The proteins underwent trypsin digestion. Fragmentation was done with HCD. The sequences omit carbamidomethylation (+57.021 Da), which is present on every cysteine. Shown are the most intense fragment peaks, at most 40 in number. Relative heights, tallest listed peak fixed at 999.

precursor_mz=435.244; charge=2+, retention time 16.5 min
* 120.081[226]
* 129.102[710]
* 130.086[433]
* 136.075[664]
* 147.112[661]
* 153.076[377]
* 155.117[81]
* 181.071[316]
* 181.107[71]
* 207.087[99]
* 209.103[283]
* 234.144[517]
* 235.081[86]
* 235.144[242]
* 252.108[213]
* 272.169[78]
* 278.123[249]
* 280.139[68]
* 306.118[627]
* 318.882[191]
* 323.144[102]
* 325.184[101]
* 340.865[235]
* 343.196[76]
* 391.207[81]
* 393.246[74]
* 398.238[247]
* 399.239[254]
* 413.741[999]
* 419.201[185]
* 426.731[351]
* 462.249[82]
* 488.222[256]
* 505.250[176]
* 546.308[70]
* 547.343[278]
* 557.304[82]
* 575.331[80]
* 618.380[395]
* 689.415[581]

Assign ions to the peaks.
147.112 is y1 +K | 234.144 is y2 +S | 547.343 is y5 +LSL | 618.380 is y6 +A | 689.415 is y7 +A | 181.071 is b1 +(carb)-H | 252.108 is b2 +A | 323.144 is b3 +A | 129.102 is y1-H2O | 130.086 is y1-NH3 | 505.250 is b5-H2O | 153.076 is a1 | 426.731 is precursor-NH3^2+ | 343.196 is int(AALS)

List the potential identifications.
(carb)-HAALSLSK, probability 99%

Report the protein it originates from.
Integrin-linked kinase-associated serine/threonine phosphatase 2C (ILKAP, Q9H0C8), residues 251 to 258.